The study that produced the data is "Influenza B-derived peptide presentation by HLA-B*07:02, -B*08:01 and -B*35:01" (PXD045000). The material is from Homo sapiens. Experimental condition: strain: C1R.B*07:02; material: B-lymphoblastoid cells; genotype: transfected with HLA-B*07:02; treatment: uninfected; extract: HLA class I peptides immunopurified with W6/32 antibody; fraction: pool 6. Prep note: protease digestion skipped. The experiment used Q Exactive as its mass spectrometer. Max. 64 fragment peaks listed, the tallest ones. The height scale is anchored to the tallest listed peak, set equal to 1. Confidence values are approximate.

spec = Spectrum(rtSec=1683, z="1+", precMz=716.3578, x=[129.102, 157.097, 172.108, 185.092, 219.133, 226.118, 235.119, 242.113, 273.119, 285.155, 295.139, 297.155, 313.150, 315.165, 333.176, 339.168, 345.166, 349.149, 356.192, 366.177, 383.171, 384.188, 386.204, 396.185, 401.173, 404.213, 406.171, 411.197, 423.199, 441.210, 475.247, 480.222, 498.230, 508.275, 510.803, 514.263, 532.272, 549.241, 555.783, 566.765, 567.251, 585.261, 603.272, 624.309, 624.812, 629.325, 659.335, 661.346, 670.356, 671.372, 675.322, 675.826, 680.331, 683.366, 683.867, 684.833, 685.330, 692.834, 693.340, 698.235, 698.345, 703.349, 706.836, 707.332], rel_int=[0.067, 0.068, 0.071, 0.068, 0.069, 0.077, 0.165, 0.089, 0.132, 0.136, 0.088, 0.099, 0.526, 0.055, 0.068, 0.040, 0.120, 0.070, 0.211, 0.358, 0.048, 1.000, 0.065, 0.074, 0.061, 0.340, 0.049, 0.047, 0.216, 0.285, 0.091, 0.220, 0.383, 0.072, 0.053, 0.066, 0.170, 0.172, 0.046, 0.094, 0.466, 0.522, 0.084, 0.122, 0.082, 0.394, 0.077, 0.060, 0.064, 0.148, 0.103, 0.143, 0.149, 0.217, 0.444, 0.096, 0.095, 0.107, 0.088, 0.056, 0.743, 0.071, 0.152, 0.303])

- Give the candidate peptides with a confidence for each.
  SPGAAGGSL (99%)

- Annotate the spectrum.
  157.097 a2, 185.092 b2, 219.133 y2, 226.118 int(PGA), 242.113 b3, 273.119 int(AGGS), 285.155 a4, 295.139 b4-H2O, 297.155 int(PGAA), 313.150 b4, 315.165 y4-H2O, 333.176 y4, 356.192 a5, 366.177 b5-H2O, 384.188 b5, 386.204 y5-H2O, 404.213 y5, 411.197 int(PGAAGG), 423.199 b6-H2O, 441.210 b6, 475.247 y6, 480.222 b7-H2O, 498.230 b7, 514.263 y7-H2O, 532.272 y7, 567.251 b8-H2O, 585.261 b8, 629.325 y8, 698.345 p-H2O

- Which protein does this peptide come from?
  Solute carrier family 12 member 9 (SLC12A9, Q9BXP2), residues 474 to 482.

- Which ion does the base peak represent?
  Ion b5 is the peak at m/z 384.188: the first 5 residues (SPGAA), charge 1+.

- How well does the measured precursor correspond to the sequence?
  Theory gives m/z 716.3573; the error is then +0.6 ppm.